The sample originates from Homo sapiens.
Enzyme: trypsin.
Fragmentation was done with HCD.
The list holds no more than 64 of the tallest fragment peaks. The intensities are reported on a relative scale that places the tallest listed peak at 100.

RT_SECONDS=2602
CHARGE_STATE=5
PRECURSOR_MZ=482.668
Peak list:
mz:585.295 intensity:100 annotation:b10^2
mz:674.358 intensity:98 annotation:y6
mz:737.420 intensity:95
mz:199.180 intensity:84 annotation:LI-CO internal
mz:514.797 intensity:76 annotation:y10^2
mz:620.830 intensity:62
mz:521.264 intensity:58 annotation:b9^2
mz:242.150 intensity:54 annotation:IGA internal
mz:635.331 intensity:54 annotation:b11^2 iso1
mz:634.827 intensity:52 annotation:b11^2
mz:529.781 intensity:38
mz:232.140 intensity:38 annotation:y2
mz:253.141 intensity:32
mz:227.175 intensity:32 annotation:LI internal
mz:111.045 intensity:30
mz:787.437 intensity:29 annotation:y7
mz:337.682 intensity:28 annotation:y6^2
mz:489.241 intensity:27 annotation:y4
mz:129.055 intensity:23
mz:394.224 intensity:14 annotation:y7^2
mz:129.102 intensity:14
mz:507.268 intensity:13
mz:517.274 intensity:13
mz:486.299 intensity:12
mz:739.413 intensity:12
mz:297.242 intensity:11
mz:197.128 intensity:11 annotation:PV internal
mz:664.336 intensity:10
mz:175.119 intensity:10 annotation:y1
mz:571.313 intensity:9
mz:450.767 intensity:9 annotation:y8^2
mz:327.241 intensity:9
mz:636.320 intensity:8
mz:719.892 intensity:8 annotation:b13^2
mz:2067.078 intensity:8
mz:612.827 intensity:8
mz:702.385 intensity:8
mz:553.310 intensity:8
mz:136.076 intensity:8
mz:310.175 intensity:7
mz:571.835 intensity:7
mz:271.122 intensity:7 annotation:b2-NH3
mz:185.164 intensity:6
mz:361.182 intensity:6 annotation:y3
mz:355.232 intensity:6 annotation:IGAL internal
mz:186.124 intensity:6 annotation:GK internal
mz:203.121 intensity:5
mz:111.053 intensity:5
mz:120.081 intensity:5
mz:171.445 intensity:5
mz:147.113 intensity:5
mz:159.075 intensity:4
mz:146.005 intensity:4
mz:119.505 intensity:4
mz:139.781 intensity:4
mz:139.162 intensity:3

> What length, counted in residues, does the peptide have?
22 residues long.

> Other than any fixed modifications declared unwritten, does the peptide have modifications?
No modification to report.

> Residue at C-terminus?
Residue: arginine (R).

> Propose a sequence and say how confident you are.
MRSQEGRPVQVIGALIGKQEGR 0.99

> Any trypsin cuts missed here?
Count: 2. Location: after R2 and K18.